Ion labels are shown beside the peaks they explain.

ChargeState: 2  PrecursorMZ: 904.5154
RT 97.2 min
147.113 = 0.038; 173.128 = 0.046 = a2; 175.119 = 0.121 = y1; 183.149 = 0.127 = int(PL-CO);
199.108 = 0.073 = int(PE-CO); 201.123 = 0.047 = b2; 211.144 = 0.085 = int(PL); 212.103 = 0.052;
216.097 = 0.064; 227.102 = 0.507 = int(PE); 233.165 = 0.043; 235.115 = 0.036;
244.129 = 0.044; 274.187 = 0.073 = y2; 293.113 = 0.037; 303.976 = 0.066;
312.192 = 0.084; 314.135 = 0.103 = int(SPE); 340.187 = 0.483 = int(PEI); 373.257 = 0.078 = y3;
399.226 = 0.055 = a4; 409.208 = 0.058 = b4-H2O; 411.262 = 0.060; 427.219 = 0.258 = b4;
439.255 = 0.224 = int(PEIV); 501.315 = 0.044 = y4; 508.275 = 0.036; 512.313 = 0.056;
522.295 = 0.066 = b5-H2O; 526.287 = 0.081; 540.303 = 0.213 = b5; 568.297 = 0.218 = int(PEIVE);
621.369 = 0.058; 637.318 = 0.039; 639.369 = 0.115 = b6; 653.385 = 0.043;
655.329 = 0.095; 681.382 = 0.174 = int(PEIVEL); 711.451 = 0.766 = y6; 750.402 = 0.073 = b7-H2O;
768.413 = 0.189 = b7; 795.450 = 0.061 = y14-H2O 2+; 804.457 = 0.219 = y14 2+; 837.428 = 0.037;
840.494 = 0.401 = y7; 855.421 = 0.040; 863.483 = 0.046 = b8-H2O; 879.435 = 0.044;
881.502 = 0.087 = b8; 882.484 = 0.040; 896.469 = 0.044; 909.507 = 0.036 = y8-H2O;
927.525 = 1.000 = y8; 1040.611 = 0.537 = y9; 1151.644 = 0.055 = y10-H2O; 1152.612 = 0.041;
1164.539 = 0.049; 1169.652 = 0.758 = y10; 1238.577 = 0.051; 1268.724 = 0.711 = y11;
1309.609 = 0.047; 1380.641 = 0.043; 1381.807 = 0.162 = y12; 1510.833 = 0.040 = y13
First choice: LSPEIVELSEPLQVVR, very high
Modifications: none
Calculated monoisotopic mass: 1807.0091 Da
Precursor error: +3.9 ppm
Explained intensity: 86%
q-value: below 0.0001
Taxon: Bos taurus
Neutral mass: 1807.016 Da
Order taken from the database: L1-S2, P11-L12

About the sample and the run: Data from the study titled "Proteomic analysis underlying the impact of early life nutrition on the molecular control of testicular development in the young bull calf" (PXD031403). Sample from Bos taurus. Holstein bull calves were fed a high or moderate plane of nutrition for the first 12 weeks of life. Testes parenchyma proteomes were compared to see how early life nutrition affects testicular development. Sample conditions: material: testes parenchyma. Digested with trypsin. The spectra come from Q Exactive, and fragmentation was by HCD.